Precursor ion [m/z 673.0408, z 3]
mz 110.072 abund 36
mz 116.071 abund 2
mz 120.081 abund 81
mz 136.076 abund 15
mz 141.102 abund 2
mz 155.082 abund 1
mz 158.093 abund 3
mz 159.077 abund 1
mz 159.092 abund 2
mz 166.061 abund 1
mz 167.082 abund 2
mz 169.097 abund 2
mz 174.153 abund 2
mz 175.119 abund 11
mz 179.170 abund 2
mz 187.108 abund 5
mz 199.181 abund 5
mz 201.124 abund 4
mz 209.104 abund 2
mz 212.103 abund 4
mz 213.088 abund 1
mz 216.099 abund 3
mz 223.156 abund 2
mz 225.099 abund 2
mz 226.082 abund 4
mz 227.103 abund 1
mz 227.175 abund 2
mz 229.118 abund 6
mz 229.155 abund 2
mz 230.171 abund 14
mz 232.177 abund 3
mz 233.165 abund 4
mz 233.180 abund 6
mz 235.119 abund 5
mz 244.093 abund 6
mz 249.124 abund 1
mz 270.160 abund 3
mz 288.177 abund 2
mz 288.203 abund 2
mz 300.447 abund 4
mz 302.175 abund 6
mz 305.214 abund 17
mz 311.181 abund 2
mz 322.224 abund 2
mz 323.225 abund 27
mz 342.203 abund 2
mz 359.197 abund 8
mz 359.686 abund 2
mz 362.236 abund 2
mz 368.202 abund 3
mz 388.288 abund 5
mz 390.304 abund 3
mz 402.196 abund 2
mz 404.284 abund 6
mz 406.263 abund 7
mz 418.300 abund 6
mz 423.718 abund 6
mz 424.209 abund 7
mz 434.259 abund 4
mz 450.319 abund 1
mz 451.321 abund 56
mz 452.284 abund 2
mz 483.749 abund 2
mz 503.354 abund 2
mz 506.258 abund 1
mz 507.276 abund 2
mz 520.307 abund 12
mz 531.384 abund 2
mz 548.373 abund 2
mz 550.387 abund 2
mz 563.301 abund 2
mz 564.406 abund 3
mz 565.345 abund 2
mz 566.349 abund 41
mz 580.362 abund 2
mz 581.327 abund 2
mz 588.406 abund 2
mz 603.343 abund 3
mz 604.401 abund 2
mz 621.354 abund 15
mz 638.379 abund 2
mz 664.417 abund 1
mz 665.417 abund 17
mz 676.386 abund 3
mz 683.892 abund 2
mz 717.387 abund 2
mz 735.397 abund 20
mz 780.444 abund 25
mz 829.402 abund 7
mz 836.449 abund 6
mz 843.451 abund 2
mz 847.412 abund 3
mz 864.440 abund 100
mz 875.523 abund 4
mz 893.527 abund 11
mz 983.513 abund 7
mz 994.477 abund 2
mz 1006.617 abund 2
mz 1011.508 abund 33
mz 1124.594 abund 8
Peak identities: 120.081 Imm-F, 199.181 internal LI-CO, 201.124 internal ID-CO, 216.099 internal NT, 226.082 internal NE-H2O, 227.175 internal LI, 229.118 internal ID, 244.093 internal NE, 305.214 tag ion, 342.203 internal LID, 406.263 b1, 451.321 y1, 520.307 b2, 566.349 y2, 603.343 b3-H2O, 621.354 b3, 665.417 y3, 717.387 b4-H2O, 735.397 b4, 780.444 y4, 836.449 a5, 847.412 b5-NH3, 864.440 b5, 875.523 y5-H2O, 893.527 y5, 983.513 a6, 994.477 b6-NH3, 1006.617 y6, 1011.508 b6, 1124.594 b7
Ranking:
1. [+304.2071]-TNTNEFLIDVDK[+304.2071] (99%)
Modified residues: a TMTpro tag on the N-terminus and a TMTpro tag on K12; Molecular formula: C77[13C]14H147N17[15N]4O29; Monoisotopic mass: 2016.1025 Da; Precursor mass error: -0.9 ppm; Explained intensity: 64%; Protein: Tissue factor (F3, P13726); Location: 202-213; Taxon: Homo sapiens

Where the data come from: Sample origin: Homo sapiens. The proteins had been digested by trypsin. Mass spectrometer used: Q Exactive HF-X. Multiply charged fragments may be listed at their singly charged m/z, since the data were charge-deconvoluted.